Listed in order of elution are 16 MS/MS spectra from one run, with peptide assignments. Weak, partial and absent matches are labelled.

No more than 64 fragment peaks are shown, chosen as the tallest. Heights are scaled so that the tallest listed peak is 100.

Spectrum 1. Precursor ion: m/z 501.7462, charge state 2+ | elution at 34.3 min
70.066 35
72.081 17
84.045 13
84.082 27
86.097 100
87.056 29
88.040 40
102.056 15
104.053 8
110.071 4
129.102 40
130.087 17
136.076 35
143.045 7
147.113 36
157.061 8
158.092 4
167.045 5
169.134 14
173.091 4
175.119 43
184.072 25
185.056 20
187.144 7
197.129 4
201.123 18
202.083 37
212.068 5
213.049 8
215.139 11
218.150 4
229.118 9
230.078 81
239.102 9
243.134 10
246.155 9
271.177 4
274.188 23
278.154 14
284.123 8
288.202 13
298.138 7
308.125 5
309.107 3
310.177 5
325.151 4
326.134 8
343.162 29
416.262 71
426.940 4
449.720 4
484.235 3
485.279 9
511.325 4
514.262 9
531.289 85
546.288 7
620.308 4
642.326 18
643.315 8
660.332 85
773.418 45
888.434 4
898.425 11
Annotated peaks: 175.119 is y1 +R | 288.202 is y2 +L | 416.262 is y3 +Q | 531.289 is y4 +N[Deamidated] | 660.332 is y5 +E | 773.418 is y6 +L | 230.078 is b2 +ND | 343.162 is b3 +L | 158.092 is y1-NH3 | 271.177 is y2-NH3 | 514.262 is y4-NH3 | 642.326 is y5-H2O | 212.068 is b2-H2O | 213.049 is b2-NH3 | 325.151 is b3-H2O | 326.134 is b3-NH3 | 87.056 is a1 | 202.083 is a2 | 201.123 is int(DL-CO) | 215.139 is int(LE-CO) | 229.118 is int(DL) | 243.134 is int(LE) | 84.045 is imm(E-H2O) | 86.097 is imm(L/I) | 88.040 is imm(D) | 102.056 is imm(E)
Rank 1: NDLEN[Deamidated]QLR [0.90]; alternatively NDLENQ[Deamidated]LR [0.10]
The peaks do not settle the modification site.
Chemical formula: C40H67N13O17 | Precursor error: +0.1 ppm | Cleavages seen: 6 of 7

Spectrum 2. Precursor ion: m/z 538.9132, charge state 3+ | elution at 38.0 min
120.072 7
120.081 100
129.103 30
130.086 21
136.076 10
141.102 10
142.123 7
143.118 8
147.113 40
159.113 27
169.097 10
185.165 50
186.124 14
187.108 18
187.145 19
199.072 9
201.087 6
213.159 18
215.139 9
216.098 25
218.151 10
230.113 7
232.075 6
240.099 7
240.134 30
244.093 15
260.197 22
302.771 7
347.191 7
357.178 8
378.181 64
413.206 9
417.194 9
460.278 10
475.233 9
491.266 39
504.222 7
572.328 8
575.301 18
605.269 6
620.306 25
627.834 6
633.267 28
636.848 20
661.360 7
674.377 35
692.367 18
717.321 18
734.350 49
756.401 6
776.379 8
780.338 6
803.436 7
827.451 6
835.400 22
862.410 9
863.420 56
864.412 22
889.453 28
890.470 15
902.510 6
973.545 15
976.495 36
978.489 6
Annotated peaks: 147.113 is y1 +K | 218.151 is y2 +A | 378.181 is y3 +C[Carbamidomethyl] | 491.266 is y4 +I | 620.306 is y5 +E | 734.350 is y6 +N | 835.400 is y7 +T | 417.194 is b3 +AK[Carbamidomethyl]C[Carbamidomethyl] | 504.222 is b4 +S | 633.267 is b5 +E | 780.338 is b6 +F | 129.103 is y1-H2O | 130.086 is y1-NH3 | 717.321 is y6-NH3 | 240.134 is b2-NH3 | 120.081 is b2-H2O++ | 605.269 is a5 | 357.178 is int(NEI)
Rank 1: AK[Carbamidomethyl]C[Carbamidomethyl]SEFTNEIC[Carbamidomethyl]AK [0.55]; alternatively [Carbamidomethyl]-AKC[Carbamidomethyl]SEFTNEIC[Carbamidomethyl]AK [0.20]; alternatively other [0.25]
The peaks do not settle the modification site.

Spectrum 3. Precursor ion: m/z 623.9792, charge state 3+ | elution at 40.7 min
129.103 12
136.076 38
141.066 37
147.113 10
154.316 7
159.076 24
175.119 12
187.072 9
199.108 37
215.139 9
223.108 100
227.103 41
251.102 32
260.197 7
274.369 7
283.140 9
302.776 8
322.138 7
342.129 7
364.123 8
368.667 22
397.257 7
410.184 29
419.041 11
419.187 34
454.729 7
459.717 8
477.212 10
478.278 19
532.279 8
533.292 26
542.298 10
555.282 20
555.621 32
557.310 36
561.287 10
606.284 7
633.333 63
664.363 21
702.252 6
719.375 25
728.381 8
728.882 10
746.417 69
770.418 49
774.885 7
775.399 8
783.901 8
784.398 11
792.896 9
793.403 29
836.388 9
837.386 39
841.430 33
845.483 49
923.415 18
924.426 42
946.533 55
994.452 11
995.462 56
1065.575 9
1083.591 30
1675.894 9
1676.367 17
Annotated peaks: 175.119 is y1 +R | 532.279 is y4 +QQT | 633.333 is y5 +T | 746.417 is y6 +I | 845.483 is y7 +V | 946.533 is y8 +T | 1083.591 is y9 +H | 542.298 is y9++ | 728.381 is y13++ | 792.896 is y14++ +E | 841.430 is y15++ +P | 561.287 is y15+++ | 187.072 is b2 +AD | 1065.575 is y9-H2O | 533.292 is y9-H2O++ | 719.375 is y13-H2O++ | 783.901 is y14-H2O++ | 159.076 is a2 | 342.129 is int(DPE) | 728.882 is y13++ isotope | 784.398 is y14-H2O++ isotope | 793.403 is y14++ isotope
Rank 1: ADPEEGSVHTVITQQTR picked at isotope +2 [0.99]
Chemical formula: C77H126N24O30 | Cleavages seen: 10 of 16

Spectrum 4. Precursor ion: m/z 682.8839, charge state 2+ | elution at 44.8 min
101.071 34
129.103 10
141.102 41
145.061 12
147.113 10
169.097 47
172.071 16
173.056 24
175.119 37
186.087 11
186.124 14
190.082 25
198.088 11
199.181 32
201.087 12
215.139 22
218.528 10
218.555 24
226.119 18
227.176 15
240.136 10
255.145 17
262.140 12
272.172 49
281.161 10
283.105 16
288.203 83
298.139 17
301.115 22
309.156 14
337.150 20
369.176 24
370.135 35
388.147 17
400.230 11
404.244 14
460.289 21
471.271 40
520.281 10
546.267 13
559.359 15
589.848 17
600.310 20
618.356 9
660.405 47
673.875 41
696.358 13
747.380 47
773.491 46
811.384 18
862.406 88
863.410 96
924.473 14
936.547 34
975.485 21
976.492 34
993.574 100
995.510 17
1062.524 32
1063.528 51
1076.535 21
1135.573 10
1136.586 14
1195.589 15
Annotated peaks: 175.119 is y1 +R | 288.203 is y2 +L | 460.289 is y4 +AT | 559.359 is y5 +V | 660.405 is y6 +T | 773.491 is y7 +L | 936.547 is y8 +Y | 993.574 is y9 +G | 589.848 is y10++ +K[Carbamidomethyl] | 618.356 is y11++ +G | 673.875 is precursor-H2O++
Rank 1: EGK[Carbamidomethyl]GYLTVATLR [0.70]; alternatively other [0.30]

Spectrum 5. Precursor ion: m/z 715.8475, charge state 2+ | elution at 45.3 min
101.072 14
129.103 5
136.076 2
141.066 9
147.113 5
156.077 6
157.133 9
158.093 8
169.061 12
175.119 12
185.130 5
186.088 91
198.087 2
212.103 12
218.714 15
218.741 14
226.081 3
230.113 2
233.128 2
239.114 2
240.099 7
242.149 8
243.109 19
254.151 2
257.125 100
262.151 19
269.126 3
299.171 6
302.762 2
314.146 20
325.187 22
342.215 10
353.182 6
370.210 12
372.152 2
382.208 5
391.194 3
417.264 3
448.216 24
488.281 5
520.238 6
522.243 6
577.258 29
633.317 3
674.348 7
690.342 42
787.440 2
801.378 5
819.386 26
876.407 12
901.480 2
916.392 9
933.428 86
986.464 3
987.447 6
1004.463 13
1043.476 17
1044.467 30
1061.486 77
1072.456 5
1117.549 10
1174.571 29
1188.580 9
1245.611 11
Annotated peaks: 175.119 is y1 +R | 262.151 is y2 +S | 448.216 is y3 +E[Carbamidomethyl] | 577.258 is y4 +E | 690.342 is y5 +L | 819.386 is y6 +E | 933.428 is y7 +N | 1061.486 is y8 +Q | 1174.571 is y9 +L | 1245.611 is y10 +A | 186.088 is b2 +AN | 257.125 is b3 +A | 370.210 is b4 +L | 801.378 is y6-H2O | 1043.476 is y8-H2O | 1044.467 is y8-NH3 | 522.243 is y8-H2O++ | 169.061 is b2-NH3 | 239.114 is b3-H2O | 240.099 is b3-NH3 | 353.182 is b4-NH3 | 158.093 is a2 | 342.215 is a4 | 157.133 is int(AL-CO) | 185.130 is int(AL) | 242.149 is int(LQ) | 243.109 is int(QN) | 299.171 is int(NAL) | 372.152 is int(QNE) | 101.072 is imm(Q)
Rank 1: ANALQNELEE[Carbamidomethyl]SR [0.55]; alternatively ANALQNELE[Carbamidomethyl]ESR [0.15]; alternatively other [0.30]
The peaks do not settle the modification site.

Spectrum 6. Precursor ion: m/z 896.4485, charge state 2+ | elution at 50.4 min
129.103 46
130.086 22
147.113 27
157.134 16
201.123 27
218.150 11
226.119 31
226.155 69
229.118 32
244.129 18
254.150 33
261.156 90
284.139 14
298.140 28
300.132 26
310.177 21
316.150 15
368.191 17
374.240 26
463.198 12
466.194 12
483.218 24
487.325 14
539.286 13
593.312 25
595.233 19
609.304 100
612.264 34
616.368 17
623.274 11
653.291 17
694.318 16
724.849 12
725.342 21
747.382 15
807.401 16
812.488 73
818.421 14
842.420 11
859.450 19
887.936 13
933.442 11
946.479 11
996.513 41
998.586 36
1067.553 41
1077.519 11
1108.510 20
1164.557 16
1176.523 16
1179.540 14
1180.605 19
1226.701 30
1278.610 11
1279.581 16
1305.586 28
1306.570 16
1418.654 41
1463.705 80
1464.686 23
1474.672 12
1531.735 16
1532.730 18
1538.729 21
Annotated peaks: 147.113 is y1 +K | 261.156 is y2 +N | 374.240 is y3 +I | 487.325 is y4 +L | 616.368 is y5 +E | 859.450 is y7 +QD | 996.513 is y8 +H | 1067.553 is y9 +A | 1538.729 is y13 | 254.150 is b2 +[Delta:H(2)C(2)]-NL | 368.191 is b3 +N | 483.218 is b4 +D | 612.264 is b5 +E | 725.342 is b6 +I | 933.442 is b8 +AH | 1176.523 is b10 +QD | 1305.586 is b11 +E | 653.291 is b11++ | 1418.654 is b12 +L | 1531.735 is b13 +I | 129.103 is y1-H2O | 130.086 is y1-NH3 | 244.129 is y2-NH3 | 842.420 is y7-NH3 | 466.194 is b4-NH3 | 595.233 is b5-NH3 | 226.155 is a2 | 887.936 is precursor-NH3++ | 1532.730 is b13 isotope
Rank 1: [Delta:H(2)C(2)]-NLNDEIAHQDELINK [0.80]; alternatively other [0.20]

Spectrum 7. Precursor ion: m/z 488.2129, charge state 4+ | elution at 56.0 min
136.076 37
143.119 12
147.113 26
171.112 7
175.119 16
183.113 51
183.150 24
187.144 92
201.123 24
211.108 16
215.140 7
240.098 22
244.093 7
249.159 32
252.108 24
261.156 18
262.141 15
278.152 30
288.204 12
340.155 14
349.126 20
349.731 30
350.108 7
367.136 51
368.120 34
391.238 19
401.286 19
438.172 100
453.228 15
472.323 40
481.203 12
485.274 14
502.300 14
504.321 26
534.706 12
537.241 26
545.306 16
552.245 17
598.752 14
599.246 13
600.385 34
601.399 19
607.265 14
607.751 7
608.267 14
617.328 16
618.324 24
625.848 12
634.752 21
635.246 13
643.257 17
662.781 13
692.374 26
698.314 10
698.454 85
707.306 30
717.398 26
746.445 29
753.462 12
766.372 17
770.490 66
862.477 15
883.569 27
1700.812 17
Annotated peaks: 147.113 is y1 +K | 261.156 is y2 +N | 502.300 is y4 +QL | 617.328 is y5 +D | 607.265 is y10++ | 707.306 is y12++ +AE | 252.108 is b2 +HN | 367.136 is b3 +D | 438.172 is b4 +A | 537.241 is b5 +V | 485.274 is y4-NH3 | 598.752 is y10-NH3++ | 662.781 is y11-H2O++ | 349.126 is b3-H2O | 350.108 is b3-NH3
Rank 1: HNDAVAEMAEQVDQLNK with a calcium ion in place of two protons (+37.947 Da); the site is not settled [0.90]

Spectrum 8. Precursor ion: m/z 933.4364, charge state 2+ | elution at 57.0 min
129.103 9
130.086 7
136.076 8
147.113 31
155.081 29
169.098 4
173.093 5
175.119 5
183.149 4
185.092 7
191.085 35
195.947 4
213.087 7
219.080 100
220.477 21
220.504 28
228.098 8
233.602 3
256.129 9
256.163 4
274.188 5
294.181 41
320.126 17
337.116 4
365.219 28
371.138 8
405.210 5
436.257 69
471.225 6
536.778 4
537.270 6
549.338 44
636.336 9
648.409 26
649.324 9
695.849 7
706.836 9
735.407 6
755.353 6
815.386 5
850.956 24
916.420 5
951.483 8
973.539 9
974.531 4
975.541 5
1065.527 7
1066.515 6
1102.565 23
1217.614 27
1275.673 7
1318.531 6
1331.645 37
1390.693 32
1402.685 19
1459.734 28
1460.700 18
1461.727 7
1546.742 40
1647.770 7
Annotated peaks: 147.113 is y1 +K | 294.181 is y2 +F | 365.219 is y3 +A | 436.257 is y4 +A | 549.338 is y5 +I | 648.409 is y6 +V | 973.539 is y9 +D[Dehydrated]EV | 1102.565 is y10 +E | 1217.614 is y11 +D | 1331.645 is y12 +N | 1402.685 is y13 +A | 1546.742 is y15 +SG | 1647.770 is y16 +T | 219.080 is b2 +M[Oxidation]A | 320.126 is b3 +T | 129.103 is y1-H2O | 130.086 is y1-NH3 | 815.386 is y16-H2O++ | 155.081 is b2-CH4SO | 256.129 is b3-CH4SO | 191.085 is a2 | 173.093 is int(AT) | 256.163 is int(IAA)
Rank 1: M[Oxidation]ATSGANDED[Dehydrated]EVVIAAFK [0.65]; alternatively M[Oxidation]ATSGANDEDE[Dehydrated]VVIAAFK [0.15]; alternatively other [0.20]
The peaks do not settle the modification site.

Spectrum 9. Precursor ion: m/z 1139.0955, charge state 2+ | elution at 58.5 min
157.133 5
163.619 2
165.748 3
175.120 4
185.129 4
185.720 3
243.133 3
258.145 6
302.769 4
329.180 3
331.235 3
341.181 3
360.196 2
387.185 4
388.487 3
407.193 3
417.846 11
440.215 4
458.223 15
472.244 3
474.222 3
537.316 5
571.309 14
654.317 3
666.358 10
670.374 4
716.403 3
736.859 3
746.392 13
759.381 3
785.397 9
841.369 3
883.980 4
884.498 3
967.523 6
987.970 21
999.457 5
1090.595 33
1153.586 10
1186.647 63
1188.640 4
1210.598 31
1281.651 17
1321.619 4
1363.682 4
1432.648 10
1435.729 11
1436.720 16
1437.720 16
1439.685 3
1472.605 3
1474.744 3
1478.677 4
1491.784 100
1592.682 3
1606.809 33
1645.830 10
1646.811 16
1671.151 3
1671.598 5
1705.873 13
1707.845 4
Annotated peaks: 537.316 is y4 | 666.358 is y5 +E | 967.523 is y8 +TTV | 1153.586 is y10 +GE | 1210.598 is y11 +G | 1281.651 is y12 +A | 1491.784 is y14 +PL | 746.392 is y14++ | 1606.809 is y15 +D | 1705.873 is y16 +V | 185.129 is b2 +AI | 458.223 is b5 +ESG | 571.309 is b6 +L | 670.374 is b7 +V | 785.397 is b8 +D | 1474.744 is y14-NH3 | 440.215 is b5-H2O | 157.133 is a2 | 243.133 is int(IE) | 258.145 is int(SGL) | 387.185 is int(IESG)
Rank 1: AIESGLVDPLAGGETTVEAYRK picked at isotope +1 [0.99]
Chemical formula: C99H162N26O35 | Cleavages seen: 11 of 21

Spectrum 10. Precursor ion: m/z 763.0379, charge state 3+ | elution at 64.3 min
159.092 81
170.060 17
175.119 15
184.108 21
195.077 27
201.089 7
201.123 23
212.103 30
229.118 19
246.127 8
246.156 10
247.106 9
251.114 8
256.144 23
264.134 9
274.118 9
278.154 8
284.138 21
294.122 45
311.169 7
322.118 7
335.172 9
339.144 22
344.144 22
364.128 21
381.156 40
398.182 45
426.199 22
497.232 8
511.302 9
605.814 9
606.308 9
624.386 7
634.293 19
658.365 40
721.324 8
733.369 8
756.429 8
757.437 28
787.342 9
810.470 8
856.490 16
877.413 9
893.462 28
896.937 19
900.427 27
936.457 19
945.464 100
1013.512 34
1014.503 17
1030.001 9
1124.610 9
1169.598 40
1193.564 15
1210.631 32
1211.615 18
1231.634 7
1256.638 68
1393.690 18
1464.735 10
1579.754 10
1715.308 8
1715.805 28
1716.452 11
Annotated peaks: -
Rank 1: no confident match

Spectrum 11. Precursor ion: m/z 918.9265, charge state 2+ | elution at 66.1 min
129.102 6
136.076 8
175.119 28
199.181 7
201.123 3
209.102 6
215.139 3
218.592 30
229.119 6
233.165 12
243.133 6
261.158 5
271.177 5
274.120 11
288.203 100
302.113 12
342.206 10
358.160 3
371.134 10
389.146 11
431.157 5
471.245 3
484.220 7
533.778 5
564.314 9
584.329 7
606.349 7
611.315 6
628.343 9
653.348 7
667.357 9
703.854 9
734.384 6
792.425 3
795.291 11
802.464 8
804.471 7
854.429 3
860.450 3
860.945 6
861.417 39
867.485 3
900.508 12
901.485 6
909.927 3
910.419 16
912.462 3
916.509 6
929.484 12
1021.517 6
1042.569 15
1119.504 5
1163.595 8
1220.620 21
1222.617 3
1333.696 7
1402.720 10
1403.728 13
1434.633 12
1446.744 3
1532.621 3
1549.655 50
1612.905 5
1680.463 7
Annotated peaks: 175.119 is y1 +R | 288.203 is y2 +L | 929.484 is y8 | 1042.569 is y9 +L | 703.854 is y12++ +IND[Cation:Na] | 861.417 is y14++ +WE | 302.113 is b2 +DW | 431.157 is b3 +E | 795.291 is b6 +IND[Cation:Na] | 1434.633 is b12 | 1549.655 is b13 +D | 271.177 is y2-NH3 | 912.462 is y8-NH3 | 1532.621 is b13-NH3 | 274.120 is a2 | 909.927 is precursor-H2O++ | 910.419 is precursor-NH3++ | 201.123 is int(DL-CO) | 215.139 is int(EI-CO) | 229.119 is int(DL) | 243.133 is int(EI)
Rank 1: DWEINDLNAQVNDLR with a sodium ion in place of a proton (+21.982 Da) (unlocalised) [0.90]

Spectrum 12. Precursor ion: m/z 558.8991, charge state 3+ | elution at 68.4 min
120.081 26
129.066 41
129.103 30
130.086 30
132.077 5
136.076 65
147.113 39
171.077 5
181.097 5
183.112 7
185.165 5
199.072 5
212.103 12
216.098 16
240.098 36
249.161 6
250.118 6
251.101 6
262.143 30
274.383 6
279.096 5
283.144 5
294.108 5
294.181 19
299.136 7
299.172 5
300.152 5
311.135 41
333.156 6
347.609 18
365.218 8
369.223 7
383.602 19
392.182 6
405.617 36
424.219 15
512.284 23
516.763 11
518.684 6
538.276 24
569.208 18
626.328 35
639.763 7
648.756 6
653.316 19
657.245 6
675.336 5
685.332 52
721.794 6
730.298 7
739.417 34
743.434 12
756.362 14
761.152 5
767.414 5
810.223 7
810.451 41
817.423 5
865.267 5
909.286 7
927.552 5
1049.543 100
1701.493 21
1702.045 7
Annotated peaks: 147.113 is y1 +K | 262.143 is y2 +D | 653.316 is y5 +DYI | 648.756 is y10++ | 730.298 is y11++ +Y | 216.098 is b2 +TN | 657.245 is b5 +YYD | 810.223 is b6 +D[Cation:Ca] | 909.286 is b7 +V | 129.103 is y1-H2O | 130.086 is y1-NH3 | 639.763 is y10-H2O++ | 721.794 is y11-NH3++ | 199.072 is b2-NH3 | 392.182 is int(IDY) | 136.076 is imm(Y)
Rank 1: TNYYDDVIDYIDK plus a calcium ion in place of two protons (+37.947 Da), site not determined [0.90]

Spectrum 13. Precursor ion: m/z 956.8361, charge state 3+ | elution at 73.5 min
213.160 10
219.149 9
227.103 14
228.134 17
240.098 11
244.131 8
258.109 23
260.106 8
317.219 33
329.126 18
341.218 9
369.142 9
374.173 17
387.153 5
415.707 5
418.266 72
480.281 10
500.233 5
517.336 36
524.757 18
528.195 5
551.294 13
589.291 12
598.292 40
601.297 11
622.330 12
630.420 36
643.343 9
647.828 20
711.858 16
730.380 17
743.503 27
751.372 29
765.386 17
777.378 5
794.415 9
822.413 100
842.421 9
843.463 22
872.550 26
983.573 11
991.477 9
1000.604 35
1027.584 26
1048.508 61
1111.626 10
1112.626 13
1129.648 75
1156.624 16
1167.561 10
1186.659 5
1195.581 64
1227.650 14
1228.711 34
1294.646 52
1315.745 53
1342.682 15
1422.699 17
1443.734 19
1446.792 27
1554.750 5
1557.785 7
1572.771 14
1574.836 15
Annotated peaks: 317.219 is y3 +GIK | 418.266 is y4 +T | 517.336 is y5 +V | 630.420 is y6 +L | 743.503 is y7 +I | 872.550 is y8 +E | 1000.604 is y9 +Q | 1129.648 is y10 +E | 1228.711 is y11 +V | 1315.745 is y12 +S | 1446.792 is y13 +M | 1574.836 is y14 +Q | 244.131 is b3 +TAA | 551.294 is b5 +IH[Carbamidomethyl] | 622.330 is b6 +A | 751.372 is b7 +E | 822.413 is b8 +A | 1048.508 is b10 +PE | 524.757 is b10++ | 1195.581 is b11 +F | 598.292 is b11++ | 1294.646 is b12 +V | 647.828 is b12++ | 1422.699 is b13 +Q | 711.858 is b13++ | 777.378 is b14++ +M | 983.573 is y9-NH3 | 1112.626 is y10-NH3 | 589.291 is b11-H2O++ | 794.415 is a8 | 213.160 is int(LV) | 227.103 is int(PE) | 228.134 is int(VQ) | 240.098 is int(EQ-H2O) | 258.109 is int(EQ) | 260.106 is int(QM) | 369.142 is int(EQE-H2O) | 374.173 is int(PEF) | 387.153 is int(EQE) | 500.233 is int(EQEI) | 601.297 is int(PEFVQ)
Rank 1: TAAIH[Carbamidomethyl]AEAPEFVQMSVEQEILVTGIK [0.75]; alternatively other [0.25]

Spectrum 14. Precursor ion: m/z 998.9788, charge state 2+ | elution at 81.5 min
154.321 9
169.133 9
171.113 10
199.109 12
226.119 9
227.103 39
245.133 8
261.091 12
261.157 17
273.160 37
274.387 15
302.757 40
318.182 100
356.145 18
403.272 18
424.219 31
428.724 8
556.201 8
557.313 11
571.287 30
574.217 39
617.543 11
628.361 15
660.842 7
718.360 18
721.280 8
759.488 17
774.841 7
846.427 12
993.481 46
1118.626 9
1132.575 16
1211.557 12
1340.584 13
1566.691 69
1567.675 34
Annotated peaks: 261.157 is y2 +NK | 424.219 is y3 +Y | 571.287 is y4 +F | 718.360 is y5 +F | 846.427 is y6 +Q | 993.481 is y7 +F | 1211.557 is y8 +W[Dioxidation] | 1340.584 is y9 +E | 1566.691 is y11 +PE | 171.113 is b2 +LG | 318.182 is b3 +F | 774.841 is y11-H2O++ | 199.109 is int(PE-CO) | 227.103 is int(PE) | 356.145 is int(PEE) | 574.217 is int(PEEW[Dioxidation]) | 721.280 is int(PEEW[Dioxidation]F)
Rank 1: LGFLPEEW[Dioxidation]FQFFYNK [0.90]
Chemical formula: C100H129N19O25 | Precursor error: +1.2 ppm | Cleavages seen: 11 of 14

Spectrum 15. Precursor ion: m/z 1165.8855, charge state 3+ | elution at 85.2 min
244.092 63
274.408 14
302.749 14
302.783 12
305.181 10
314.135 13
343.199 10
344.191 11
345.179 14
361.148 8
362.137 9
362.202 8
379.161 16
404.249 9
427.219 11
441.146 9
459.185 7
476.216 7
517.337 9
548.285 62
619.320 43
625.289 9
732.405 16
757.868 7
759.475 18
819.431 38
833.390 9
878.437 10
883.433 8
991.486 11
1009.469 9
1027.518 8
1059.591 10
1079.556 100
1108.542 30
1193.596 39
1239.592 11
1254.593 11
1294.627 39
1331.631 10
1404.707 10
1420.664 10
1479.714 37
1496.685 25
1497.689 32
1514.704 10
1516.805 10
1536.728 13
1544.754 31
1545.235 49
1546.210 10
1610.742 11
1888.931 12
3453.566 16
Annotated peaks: 362.202 is y3 +QSK | 548.285 is y4 +W | 619.320 is y5 +A | 732.405 is y6 +L | 819.431 is y7 +S | 1079.556 is y9 +PY | 1193.596 is y10 +N | 1294.627 is y11 +T | 1479.714 is y13 +GQ | 1331.631 is y24++ | 1544.754 is y28++ | 244.092 is b3 +GDA | 1514.704 is b15 | 344.191 is y3-H2O | 345.179 is y3-NH3 | 1404.707 is y12-H2O | 1496.685 is b15-H2O | 314.135 is int(PSE) | 427.219 is int(PSEI) | 476.216 is int(TNPY) | 1497.689 is b15-H2O isotope
Rank 1: GDAYPSEIGASVHMVMQELGQTNPYSLAWQSK picked at isotope +1 [0.90]
Chemical formula: C153H232N40O50S2 | Cleavages seen: 13 of 31

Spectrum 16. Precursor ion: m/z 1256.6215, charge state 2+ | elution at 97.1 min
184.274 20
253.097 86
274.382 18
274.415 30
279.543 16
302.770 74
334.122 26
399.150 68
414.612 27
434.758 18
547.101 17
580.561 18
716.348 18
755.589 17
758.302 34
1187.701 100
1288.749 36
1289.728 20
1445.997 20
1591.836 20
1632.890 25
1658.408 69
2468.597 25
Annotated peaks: 1187.701 is y11 | 1288.749 is y12 +T | 1632.890 is y15 +GTW | 334.122 is b2 +WM[Oxidation] | 399.150 is int(PDAD)
Rank 1: WM[Oxidation]PDADFGTWTPLTEVAGLFLK picked at isotope +1 [0.60]; alternatively other [0.40]

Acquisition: organism=Drosophila melanogaster. Experimental condition: material: flight muscle. The proteins had been digested by trypsin. Mass spectrometer Q Exactive HF, fragmentation HCD.